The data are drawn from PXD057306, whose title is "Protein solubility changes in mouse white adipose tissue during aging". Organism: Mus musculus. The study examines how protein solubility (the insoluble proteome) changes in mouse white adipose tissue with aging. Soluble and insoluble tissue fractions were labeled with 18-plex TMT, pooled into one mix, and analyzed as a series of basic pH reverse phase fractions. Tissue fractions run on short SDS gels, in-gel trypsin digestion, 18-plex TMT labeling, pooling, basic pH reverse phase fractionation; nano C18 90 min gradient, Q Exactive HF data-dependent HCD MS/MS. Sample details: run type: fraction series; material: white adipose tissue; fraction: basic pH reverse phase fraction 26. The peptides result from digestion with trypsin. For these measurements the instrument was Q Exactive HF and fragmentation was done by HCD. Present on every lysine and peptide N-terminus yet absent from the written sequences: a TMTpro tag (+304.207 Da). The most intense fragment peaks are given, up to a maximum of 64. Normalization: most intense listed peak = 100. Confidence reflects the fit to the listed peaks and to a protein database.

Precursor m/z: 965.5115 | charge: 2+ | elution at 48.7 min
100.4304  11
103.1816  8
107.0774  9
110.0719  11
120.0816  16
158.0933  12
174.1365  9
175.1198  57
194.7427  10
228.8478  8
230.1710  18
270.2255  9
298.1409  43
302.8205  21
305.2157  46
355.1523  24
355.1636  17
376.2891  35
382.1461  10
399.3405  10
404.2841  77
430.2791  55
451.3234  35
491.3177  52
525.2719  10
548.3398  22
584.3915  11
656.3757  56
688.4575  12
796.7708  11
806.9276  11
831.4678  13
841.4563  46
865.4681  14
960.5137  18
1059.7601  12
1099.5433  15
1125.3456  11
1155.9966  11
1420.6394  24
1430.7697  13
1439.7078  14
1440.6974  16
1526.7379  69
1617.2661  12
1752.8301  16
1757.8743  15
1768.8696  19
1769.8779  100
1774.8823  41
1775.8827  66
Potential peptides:
1) VSGPWEEANPEALAR | confident
Formula: C79[13C]7H133N21[15N]2O27
Monoisotopic mass: 1928.9917 Da
Mass error: +8.7 ppm
Matched intensity: 49%
Backbone bonds with an ion: 9 of 14
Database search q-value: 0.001
Taxon: Mus musculus
Observed mass: 1929.008 Da
Order not fixed by the main ion series: P4-W5, A8-N9, P10-E11, A12-A14
Annotation: 175.1198 (y1) | 430.2791 (y4) | 656.3757 (y6) | 841.4563 (y8) | 1099.5433 (y10) | 1439.7078 (y13) | 1526.7379 (y14) | 404.2841 (b1) | 491.3177 (b2) | 548.3398 (b3) | 831.4678 (b5) | 960.5137 (b6) | 158.0933 (y1-NH3) | 376.2891 (a1) | 298.1409 (int. PEA) | 305.2157 (intact tag)